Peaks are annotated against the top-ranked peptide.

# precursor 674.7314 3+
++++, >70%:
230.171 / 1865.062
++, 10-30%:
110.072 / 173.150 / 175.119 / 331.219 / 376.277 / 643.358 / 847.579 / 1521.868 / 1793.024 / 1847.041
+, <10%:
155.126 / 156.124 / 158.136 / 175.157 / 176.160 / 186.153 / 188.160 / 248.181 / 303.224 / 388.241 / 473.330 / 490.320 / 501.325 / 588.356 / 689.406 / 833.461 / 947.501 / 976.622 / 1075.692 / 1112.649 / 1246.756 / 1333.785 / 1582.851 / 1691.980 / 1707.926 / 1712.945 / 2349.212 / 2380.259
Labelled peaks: 230.171 (cleaved tag), 303.224 (a1), 331.219 (b1), 376.277 (y1), 388.241 (b2), 473.330 (a3), 490.320 (y2), 501.325 (b3), 588.356 (b4), 689.406 (b5), 833.461 (b7), 847.579 (y3), 947.501 (b8), 976.622 (y4), 1075.692 (y5), 1246.756 (y7), 1333.785 (y8), 1521.868 (y10), 1691.980 (y12)
Best match: [+229.1629]-TGLSTSGNVEK[+229.1629]NK[+229.1629] (prob. 99%)
PTMs: a TMT 6/10/11-plex tag on the N-terminus, a TMT 6/10/11-plex tag on K11 and a TMT 6/10/11-plex tag on K13
Chemical formula: C78[13C]12H155N20[15N]3O28
Error: -0.1 ppm
Matched intensity: 47%
Backbone bonds with an ion: 12 of 12
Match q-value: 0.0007
Neutral mass: 2021.172 Da
Stretches of unproven order: none

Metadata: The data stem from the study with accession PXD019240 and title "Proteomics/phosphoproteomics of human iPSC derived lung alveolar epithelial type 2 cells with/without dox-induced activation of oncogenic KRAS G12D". This sample is of Homo sapiens origin. Digestion: trypsin. Spectra from Q Exactive HF-X. Fragments with a clear isotope pattern were recalculated as singly charged ions.